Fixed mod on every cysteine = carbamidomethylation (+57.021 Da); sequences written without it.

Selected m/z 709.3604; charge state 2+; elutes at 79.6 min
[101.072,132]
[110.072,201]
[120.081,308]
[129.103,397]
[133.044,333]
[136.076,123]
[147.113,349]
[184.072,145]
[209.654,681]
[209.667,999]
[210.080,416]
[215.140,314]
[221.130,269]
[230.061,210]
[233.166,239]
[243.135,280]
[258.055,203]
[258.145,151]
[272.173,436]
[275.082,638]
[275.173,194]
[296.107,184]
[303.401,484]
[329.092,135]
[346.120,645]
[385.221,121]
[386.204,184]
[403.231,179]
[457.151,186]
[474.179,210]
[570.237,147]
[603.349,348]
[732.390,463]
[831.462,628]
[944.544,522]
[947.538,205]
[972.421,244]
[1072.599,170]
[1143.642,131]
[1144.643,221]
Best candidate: CNAQLVESLQQK
Conf.: firm, 99%
Close rivals: none found
Formula: C58H100N18O21S
Error: +2.2 ppm
Share of listed intensity explained: 52%
Bonds covered: 9 of 11
Measured neutral mass: 1416.706 Da
Order not fixed by the main ion series: C1-N2, S8-L9
Fragment assignments:
[101.072,132] Imm-Q
[110.072,201] ?
[120.081,308] ?
[129.103,397] y1-H2O
[133.044,333] a1
[136.076,123] ?
[147.113,349] y1
[184.072,145] ?
[209.654,681] ?
[209.667,999] ?
[210.080,416] ?
[215.140,314] ?
[221.130,269] ?
[230.061,210] ?
[233.166,239] ?
[243.135,280] ?
[258.055,203] b2-NH3
[258.145,151] y2-NH3
[272.173,436] ?
[275.082,638] b2
[275.173,194] y2
[296.107,184] ?
[303.401,484] ?
[329.092,135] b3-NH3
[346.120,645] b3
[385.221,121] y3-H2O
[386.204,184] y3-NH3
[403.231,179] y3
[457.151,186] b4-NH3
[474.179,210] b4
[570.237,147] b5-NH3
[603.349,348] y5
[732.390,463] y6
[831.462,628] y7
[944.544,522] y8
[947.538,205] ?
[972.421,244] ?
[1072.599,170] y9
[1143.642,131] y10
[1144.643,221] ?

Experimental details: Sample organism: Drosophila melanogaster. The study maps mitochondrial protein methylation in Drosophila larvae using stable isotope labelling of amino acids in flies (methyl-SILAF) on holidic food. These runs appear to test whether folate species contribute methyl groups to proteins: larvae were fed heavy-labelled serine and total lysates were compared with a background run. Proteins were cut into peptides with trypsin. Fragmentation was carried out by HCD.